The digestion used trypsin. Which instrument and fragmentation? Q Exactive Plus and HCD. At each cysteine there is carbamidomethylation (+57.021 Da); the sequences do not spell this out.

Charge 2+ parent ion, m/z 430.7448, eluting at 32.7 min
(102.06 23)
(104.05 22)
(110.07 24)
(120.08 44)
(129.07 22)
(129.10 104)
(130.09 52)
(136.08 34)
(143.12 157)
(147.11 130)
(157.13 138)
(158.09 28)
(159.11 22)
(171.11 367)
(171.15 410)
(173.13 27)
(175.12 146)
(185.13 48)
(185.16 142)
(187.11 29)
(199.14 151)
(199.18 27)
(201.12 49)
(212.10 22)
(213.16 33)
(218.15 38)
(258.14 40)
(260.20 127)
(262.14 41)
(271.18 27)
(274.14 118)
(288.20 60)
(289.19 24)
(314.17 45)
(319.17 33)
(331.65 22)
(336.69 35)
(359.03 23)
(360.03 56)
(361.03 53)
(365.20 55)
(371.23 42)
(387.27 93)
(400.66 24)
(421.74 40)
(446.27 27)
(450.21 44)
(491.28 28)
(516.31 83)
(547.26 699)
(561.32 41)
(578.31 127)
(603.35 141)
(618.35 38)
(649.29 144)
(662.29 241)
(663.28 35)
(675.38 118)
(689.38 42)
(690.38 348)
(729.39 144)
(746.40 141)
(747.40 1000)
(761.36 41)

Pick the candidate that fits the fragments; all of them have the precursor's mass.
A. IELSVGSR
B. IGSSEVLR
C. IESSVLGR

Candidate B.

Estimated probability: 0.99
Fragment ions: y1 +R = 175.12 | y2 +L = 288.20 | y3 +V = 387.27 | y4 +E = 516.31 | y5 +S = 603.35 | y6 +S = 690.38 | y7 +G = 747.40 | b2 +IG = 171.11 | b3 +S = 258.14 | y1-NH3 = 158.09 | y2-NH3 = 271.18 | y6-H2O²⁺ = 336.69 | y7-H2O = 729.39 | y7-H2O²⁺ = 365.20 | a2 = 143.12 | prec-H2O²⁺ = 421.74 | internal VL-CO = 185.16 | internal VL = 213.16 | E immonium = 102.06
Probable co-eluting peptide: VVDPMSGR (2+, m/z 430.72): b2 = 199.14 | b3 = 314.17 | y3 = 319.17 | y4 = 450.21 | y5 = 547.26 | y6 = 662.29 | y7 = 761.36